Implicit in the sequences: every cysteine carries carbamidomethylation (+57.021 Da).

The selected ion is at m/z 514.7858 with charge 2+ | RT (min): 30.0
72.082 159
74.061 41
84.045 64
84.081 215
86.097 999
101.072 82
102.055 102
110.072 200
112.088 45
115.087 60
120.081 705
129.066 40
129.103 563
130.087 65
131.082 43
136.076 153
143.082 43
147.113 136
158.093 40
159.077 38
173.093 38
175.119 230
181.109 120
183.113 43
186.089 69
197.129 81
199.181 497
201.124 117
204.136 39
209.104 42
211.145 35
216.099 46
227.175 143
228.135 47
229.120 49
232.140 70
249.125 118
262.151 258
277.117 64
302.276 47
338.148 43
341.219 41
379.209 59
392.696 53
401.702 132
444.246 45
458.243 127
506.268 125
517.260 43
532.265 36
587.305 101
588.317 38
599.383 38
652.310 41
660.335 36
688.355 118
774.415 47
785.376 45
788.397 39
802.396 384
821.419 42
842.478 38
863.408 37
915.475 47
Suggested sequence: IINTAHFGR
Confidence in the match: high, 99%
Mass error: +0.7 ppm
Intensity explained: 58%
Bonds covered: 7 of 8
Protein match: Aldehyde dehydrogenase (Esi_0308_0033, D7FWM1)
Residues: 367-375
Organism: Ectocarpus siliculosus
Measured neutral mass: 1027.557 Da
Residues whose order the peaks leave open: A5-H6
Assignments: immonium T (74.061); immonium L/I (86.097); immonium H (110.072); immonium R-NH3 (112.088); immonium F (120.081); y1-NH3+ (158.093); int(TA) (173.093); y1+ (175.119); int(AH-CO) (181.109); a2+ (199.181); int(AH) (209.104); int(NT) (216.099); b2+ (227.175); int(IN) (228.135); y2+ (232.140); b3+ (341.219); y3+ (379.209); y7-H2O++ (392.696); y7++ (401.702); y8++ (458.243); precursor-NH3++ (506.268); y5+ (587.305); y6+ (688.355); y7-NH3+ (785.376); y7+ (802.396); y8+ (915.475)

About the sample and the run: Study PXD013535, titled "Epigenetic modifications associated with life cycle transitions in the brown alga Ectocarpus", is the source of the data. The biological material was derived from Ectocarpus siliculosus. The sample: strain: Ec32; material: histones from isolated nuclei; extract: acid-extracted histones, SDS-PAGE gel band, protease digest. Protein cleavage by trypsin. Instrument: Q Exactive HF-X (fragmentation by HCD).